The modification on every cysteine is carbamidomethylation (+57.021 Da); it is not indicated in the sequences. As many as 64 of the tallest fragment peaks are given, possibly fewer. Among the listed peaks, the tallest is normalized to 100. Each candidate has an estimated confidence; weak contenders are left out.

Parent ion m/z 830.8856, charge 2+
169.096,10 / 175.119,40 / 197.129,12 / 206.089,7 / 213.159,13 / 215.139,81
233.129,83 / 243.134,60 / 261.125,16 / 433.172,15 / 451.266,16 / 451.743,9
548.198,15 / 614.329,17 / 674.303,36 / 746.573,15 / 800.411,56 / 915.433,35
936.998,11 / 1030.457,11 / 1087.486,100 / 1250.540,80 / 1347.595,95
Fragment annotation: 175.119 (y1) | 451.266 (y3) | 614.329 (y4) | 800.411 (y5) | 915.433 (y6) | 1030.457 (y7) | 1087.486 (y8) | 1250.540 (y9) | 1347.595 (y10) | 674.303 (y10(2+)) | 243.134 (b2) | 215.139 (a2) | 169.096 (internal AP) | 233.129 (internal PY-CO) | 261.125 (internal PY) | 433.172 (internal PYGD) | 548.198 (internal PYGDD)
Matches: {"ELAPYGDDWYYIR": 0.99}
Chemical formula: C79H105N17O23 | Calculated monoisotopic mass: 1659.7569 Da | Intensity explained: 92% | Bonds covered: 10 of 12

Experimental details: Recorded for this sample: organism: marine phytoplankton community (marine metagenome); material: seawater particulate biomass on GFF filter; setting: coastal Antarctic surface ocean, shipboard incubation. Peptides were produced with trypsin as the protease. Recorded on Orbitrap Fusion.